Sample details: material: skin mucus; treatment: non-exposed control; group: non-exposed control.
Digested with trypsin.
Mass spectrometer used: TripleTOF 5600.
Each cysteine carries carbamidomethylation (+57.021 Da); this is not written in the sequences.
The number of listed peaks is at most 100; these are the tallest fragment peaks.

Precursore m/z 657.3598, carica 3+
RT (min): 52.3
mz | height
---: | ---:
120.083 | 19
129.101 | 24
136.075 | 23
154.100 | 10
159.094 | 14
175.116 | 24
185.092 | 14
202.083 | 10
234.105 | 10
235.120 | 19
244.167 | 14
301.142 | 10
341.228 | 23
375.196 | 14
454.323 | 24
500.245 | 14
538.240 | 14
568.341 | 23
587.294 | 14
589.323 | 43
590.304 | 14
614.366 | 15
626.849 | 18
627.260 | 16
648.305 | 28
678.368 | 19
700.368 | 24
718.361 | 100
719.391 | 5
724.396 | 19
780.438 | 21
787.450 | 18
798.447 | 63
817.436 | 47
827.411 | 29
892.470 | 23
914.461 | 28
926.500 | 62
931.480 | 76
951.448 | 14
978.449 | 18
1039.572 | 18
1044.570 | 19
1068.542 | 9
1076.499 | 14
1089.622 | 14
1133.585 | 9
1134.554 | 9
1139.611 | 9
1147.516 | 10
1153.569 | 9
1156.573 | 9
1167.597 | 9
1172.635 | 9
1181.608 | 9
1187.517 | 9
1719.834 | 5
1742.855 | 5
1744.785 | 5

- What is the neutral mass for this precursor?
  It is 1969.058 Da, since (m/z − 1.00728) × 3 gives that value.

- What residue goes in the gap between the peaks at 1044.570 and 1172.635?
  Gap 128.065: glutamine (Q), residue mass 128.059.

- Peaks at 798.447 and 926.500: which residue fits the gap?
  Gap 128.053: glutamine (Q), residue mass 128.059.

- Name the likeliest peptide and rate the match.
  RALLQTDQINVELTAER (0.99)

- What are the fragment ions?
  175.116 (y1), 375.196 (y3), 589.323 (y5), 718.361 (y6), 817.436 (y7), 931.480 (y8), 1044.570 (y9), 1172.635 (y10), 341.228 (b3), 798.447 (b7), 926.500 (b8), 1039.572 (b9), 626.849 (b11++), 700.368 (y6-H2O), 914.461 (y8-NH3), 780.438 (b7-H2O)